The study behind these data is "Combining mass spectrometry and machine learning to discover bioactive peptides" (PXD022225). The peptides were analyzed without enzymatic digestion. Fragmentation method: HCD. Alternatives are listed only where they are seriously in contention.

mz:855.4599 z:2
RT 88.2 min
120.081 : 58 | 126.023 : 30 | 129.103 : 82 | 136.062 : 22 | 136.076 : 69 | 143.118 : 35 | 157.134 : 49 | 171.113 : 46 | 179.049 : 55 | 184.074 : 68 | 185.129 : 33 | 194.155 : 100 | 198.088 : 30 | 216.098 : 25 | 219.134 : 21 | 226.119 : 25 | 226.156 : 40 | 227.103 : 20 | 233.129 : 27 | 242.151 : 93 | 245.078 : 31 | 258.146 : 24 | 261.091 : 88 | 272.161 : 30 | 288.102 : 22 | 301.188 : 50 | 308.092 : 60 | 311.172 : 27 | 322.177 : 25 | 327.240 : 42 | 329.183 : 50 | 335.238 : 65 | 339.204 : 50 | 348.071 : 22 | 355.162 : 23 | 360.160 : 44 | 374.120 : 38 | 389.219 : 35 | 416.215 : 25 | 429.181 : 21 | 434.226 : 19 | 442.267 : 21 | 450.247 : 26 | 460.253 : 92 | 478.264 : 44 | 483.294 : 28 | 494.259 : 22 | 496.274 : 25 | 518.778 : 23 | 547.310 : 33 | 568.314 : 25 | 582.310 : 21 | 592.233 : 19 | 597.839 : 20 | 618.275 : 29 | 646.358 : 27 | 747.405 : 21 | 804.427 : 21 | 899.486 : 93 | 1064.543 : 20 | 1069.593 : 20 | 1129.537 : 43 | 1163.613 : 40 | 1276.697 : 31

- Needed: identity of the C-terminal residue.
  S (serine).

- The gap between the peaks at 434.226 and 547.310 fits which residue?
  The distance between the peaks is 113.084, which fits the residue mass of leucine or isoleucine (L/I), 113.084.

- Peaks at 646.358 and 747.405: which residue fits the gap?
  The interval measures 101.047 and matches threonine (T), residue mass 101.048.

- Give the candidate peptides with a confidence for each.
  YPKTGVTGPYVLGTGLS, 99%

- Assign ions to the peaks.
  136.076 imm(Y); 219.134 y2; 233.129 a2; 258.146 y3-H2O; 389.219 b3; 416.215 y5-H2O; 434.226 y5; 547.310 y6; 582.310 b11²⁺; 646.358 b6; 747.405 b7; 804.427 b8; 1064.543 b10; 1163.613 b11; 1276.697 b12